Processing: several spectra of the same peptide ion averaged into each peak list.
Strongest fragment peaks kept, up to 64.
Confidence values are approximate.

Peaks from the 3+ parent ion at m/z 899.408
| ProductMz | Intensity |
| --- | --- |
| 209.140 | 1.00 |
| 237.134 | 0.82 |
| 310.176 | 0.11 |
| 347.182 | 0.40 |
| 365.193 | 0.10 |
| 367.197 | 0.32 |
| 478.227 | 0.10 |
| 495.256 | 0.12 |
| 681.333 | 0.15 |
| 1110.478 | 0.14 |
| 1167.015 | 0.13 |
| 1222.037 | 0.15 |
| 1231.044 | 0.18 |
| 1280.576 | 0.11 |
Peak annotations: y2 +YK (310.176), y3 +G (367.197), y4 +Q (495.256), y5 +W (681.333), b2 +HV (237.134), b3 +Q (365.193), y4-NH3 (478.227), y20-NH3++ (1222.037), b3-H2O (347.182), a2 (209.140)
Peptide: HVQLSGEGWDADRC[+57.0215]WAFWQGYK
Confidence: probable, 90%
Other contenders: nothing close
Modifications: carbamidomethylation on C14
Calculated monoisotopic mass: 2695.2026 Da
Bonds covered: 6 of 21
From protein: Peptidase B (pepB, P37095)
Protein's organism: Escherichia coli

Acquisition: This sample is of Escherichia coli origin. Fragmentation | HCD.